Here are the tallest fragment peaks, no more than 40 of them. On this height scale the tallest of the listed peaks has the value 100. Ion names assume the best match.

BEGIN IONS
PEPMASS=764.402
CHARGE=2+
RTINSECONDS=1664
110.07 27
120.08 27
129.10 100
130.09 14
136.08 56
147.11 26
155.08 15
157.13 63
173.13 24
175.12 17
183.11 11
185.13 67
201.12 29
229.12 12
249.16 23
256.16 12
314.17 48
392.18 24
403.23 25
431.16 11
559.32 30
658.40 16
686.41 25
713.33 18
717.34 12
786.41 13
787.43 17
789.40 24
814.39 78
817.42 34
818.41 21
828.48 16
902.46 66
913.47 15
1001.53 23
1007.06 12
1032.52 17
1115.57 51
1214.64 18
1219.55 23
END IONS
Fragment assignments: y1-H2O = 129.10; y1-NH3 = 130.09; y1 = 147.11; a2 = 157.13; b2 = 185.13; y2-NH3 = 201.12; internal EV = 229.12; internal VGV = 256.16; b3 = 314.17; y5 = 403.23; y7 = 559.32; y8 = 658.40; y9 = 787.43; y10 = 902.46; y11 = 1001.53; y12 = 1115.57; y13 = 1214.64
Likeliest peptide: LAEVNVDEVGVGGAAK, very strong, 99%
PTMs: none
Calculated mass: 1526.7940 Da
Cleavages seen: 10 of 15
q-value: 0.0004
Stretches of unproven order: L1-A2, G10-V11, G12-A15

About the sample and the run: The material is from Pocillopora acuta. Recorded for this sample: material: whole larvae (pool of 10); time: planula larva. Digestion enzyme: trypsin. MS/MS on Q Exactive HF, fragmentation by HCD.